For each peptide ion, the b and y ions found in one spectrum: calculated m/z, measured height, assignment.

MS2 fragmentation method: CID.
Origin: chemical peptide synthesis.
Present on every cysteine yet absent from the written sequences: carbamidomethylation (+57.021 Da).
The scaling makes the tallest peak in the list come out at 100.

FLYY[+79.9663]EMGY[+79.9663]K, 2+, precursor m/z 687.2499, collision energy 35
261.160 <18> b2+; 390.142 <8> y2+; 424.223 <4> b3+; 447.164 <16> y3+; 475.642 <2> y6++; 557.174 <64> y7++; 578.204 <18> y4+; 613.716 <14> y8++; 667.253 <32> b4+; 707.247 <11> y5+
796.295 <9> b5+; 927.336 <8> b6+; 950.277 <37> y6+; 1113.340 <100> y7+; 1226.424 <5> y8+; 1227.387 <8> b8+

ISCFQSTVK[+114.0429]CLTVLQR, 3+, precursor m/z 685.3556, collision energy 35
201.123 <4> b2+; 258.169 <1> y4++; 303.178 <13> y2+; 361.154 <4> b3+; 416.262 <40> y3+; 445.250 <11> y7++; 508.222 <7> b4+; 515.330 <35> y4+; 566.319 <45> y8++; 583.287 <8> b9++
616.378 <93> y5+; 636.281 <20> b5+; 663.302 <20> b10++; 666.377 <100> y10++; 709.893 <32> y11++; 719.844 <10> b11++; 723.313 <8> b6+; 729.462 <24> y6+; 770.368 <8> b12++; 773.922 <26> y12++
819.903 <8> b13++; 824.361 <5> b7+; 847.456 <56> y13++; 876.445 <9> b14++; 889.492 <51> y7+; 923.429 <14> b8+; 927.472 <38> y14++; 940.474 <12> b15++; 970.988 <52> y15++; 1131.630 <4> y8+
1165.567 <3> b9+; 1418.778 <1> y11+

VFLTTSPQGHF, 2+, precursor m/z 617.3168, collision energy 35
247.144 <51> b2+; 303.145 <2> y2+; 360.228 <31> b3+; 461.276 <26> b4+; 488.225 <2> y4+; 494.248 <38> y9++; 534.777 <18> b10++; 562.324 <13> b5+; 567.783 <9> y10++; 585.278 <89> y5+
649.356 <11> b6+; 672.310 <79> y6+; 773.358 <74> y7+; 874.467 <100> b8+; 987.489 <82> y9+; 1068.547 <2> b10+; 1134.558 <2> y10+

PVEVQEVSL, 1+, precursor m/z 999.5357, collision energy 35
326.171 <8> b3+; 425.239 <13> b4+; 553.298 <17> b5+; 575.304 <5> y5+; 674.372 <2> y6+; 682.341 <38> b6+; 781.409 <100> b7+; 803.415 <1> y7+; 868.441 <52> b8+

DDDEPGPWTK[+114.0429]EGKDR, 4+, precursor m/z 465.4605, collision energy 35
175.119 <6> y1+; 231.061 <26> b2+; 238.135 <12> y4++; 282.819 <1> y6+++; 290.146 <4> y2+; 302.656 <2> y5++; 316.502 <4> y7+++; 346.088 <9> b3+; 378.528 <6> y8+++; 410.879 <99> y9+++
418.241 <5> y3+; 423.725 <13> y6++; 429.886 <18> y10+++; 474.249 <30> y7++; 475.131 <25> b4+; 505.251 <10> y12+++; 523.899 <7> b13+++; 543.594 <100> y13+++; 562.241 <6> b14+++; 567.289 <29> y8++
572.183 <6> b5+; 581.936 <13> y14+++; 604.305 <13> y5+; 615.815 <60> y9++; 628.265 <5> b10++; 629.205 <9> b6+; 644.326 <34> y10++; 692.852 <96> y11++; 726.258 <3> b7+; 757.373 <3> y12++

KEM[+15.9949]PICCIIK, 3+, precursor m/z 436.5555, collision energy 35
130.602 <2> y2++; 147.113 <5> y1+; 260.197 <4> y2+; 308.162 <60> b5++; 347.175 <9> y5++; 373.281 <2> y3+; 388.177 <11> b6++; 403.717 <2> y6++; 405.180 <12> b3+; 452.243 <9> y7++
502.233 <11> b4+; 524.735 <11> b8++; 525.761 <4> y8++; 533.312 <12> y4+; 581.277 <28> b9++; 615.317 <7> b5+; 693.342 <100> y5+; 775.348 <2> b6+

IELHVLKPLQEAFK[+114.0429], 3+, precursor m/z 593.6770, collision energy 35
243.134 <10> b2+; 261.156 <27> y1+; 408.224 <13> y2+; 417.266 <7> b7++; 473.753 <3> y7++; 479.261 <7> y3+; 493.277 <10> b4+; 522.334 <7> b9++; 537.801 <7> y8++; 643.877 <7> y10++
650.885 <10> b11++; 686.403 <33> b12++; 705.429 <20> b6+; 712.406 <23> y11++; 759.938 <100> b13++; 768.948 <53> y12++; 833.524 <87> b7+; 946.499 <7> y7+

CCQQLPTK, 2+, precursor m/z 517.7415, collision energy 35
147.113 <1> y1+; 248.160 <5> y2+; 321.069 <10> b2+; 345.213 <100> y3+; 357.711 <2> y6++; 437.726 <4> y7++; 449.127 <10> b3+; 458.297 <20> y4+; 577.186 <14> b4+; 586.356 <11> y5+
690.270 <47> b5+; 714.414 <19> y6+; 787.323 <4> b6+; 874.445 <2> y7+; 888.370 <9> b7+

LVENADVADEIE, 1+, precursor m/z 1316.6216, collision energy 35
527.282 <3> b5+; 642.309 <6> b6+; 675.320 <2> y6+; 741.378 <18> b7+; 790.346 <2> y7+; 812.415 <12> b8+; 861.384 <1> y8+; 927.442 <18> b9+; 975.427 <4> y9+; 1056.484 <48> b10+
1104.469 <7> y10+; 1169.568 <100> b11+

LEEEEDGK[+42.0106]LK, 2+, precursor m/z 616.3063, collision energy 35
243.134 <33> b2+; 260.197 <9> y2+; 301.679 <2> y5++; 372.177 <13> b3+; 430.302 <8> y3+; 486.711 <11> b8++; 487.324 <22> y4+; 501.219 <19> b4+; 543.253 <6> b9++; 559.764 <15> y9++
602.351 <29> y5+; 630.262 <4> b5+; 731.393 <27> y6+; 745.289 <14> b6+; 802.310 <3> b7+; 860.436 <33> y7+; 972.416 <11> b8+; 989.479 <100> y8+; 1085.500 <19> b9+; 1118.521 <5> y9+